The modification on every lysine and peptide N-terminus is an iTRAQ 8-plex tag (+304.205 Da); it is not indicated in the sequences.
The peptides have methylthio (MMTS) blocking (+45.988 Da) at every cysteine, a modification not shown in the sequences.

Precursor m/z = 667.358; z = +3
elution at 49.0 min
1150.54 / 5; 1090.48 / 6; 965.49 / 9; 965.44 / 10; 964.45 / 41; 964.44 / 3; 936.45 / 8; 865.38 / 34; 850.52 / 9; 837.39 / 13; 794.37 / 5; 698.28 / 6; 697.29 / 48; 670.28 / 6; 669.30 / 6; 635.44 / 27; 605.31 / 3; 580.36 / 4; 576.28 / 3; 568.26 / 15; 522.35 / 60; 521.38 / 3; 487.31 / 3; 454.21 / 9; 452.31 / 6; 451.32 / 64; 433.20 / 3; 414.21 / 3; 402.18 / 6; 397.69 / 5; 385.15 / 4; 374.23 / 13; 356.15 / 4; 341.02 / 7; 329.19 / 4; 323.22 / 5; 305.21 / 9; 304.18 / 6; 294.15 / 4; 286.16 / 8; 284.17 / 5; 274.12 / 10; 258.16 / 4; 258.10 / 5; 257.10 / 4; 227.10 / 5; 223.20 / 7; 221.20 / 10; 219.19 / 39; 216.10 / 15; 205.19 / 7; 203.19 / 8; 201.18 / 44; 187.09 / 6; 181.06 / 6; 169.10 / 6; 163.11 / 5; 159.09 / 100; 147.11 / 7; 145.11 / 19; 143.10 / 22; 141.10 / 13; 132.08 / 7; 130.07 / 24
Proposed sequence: CNEPAVWSQLAK
ID confidence: 99%
Mods: only the fixed ones
Molecular formula: C74[13C]14H142N22[15N]2O24S2
Theoretical neutral mass: 1999.0481 Da
Intensity explained: 55%
Bond coverage: 9 of 11
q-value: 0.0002
Source protein: Clathrin heavy chain 1 (CLTC, Q00610)
Position in protein: 1102-1113
Species: Homo sapiens
Measured neutral mass: 1999.052 Da
Order not fixed by the main ion series: P4-A5, S8-Q9
Peak assignments: immonium W 159.09, int SQ 216.10, int WS 274.12, int VW 286.16, y1 451.32, b1 454.21, y2 522.35, b2 568.26, y3 635.44, a3 669.30, b3 697.29, a5 837.39, y5 850.52, b5 865.38, a6 936.45, b6 964.45, b7 1150.54

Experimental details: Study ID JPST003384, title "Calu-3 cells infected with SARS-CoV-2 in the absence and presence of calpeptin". The sample comes from Homo sapiens. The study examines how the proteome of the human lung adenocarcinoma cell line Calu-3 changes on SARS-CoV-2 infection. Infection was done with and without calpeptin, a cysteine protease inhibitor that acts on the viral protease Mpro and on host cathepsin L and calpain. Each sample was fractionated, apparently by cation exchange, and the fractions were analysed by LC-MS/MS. The sample: strain: Calu-3; material: cells. The digestion used trypsin. MS/MS acquired on TripleTOF 5600.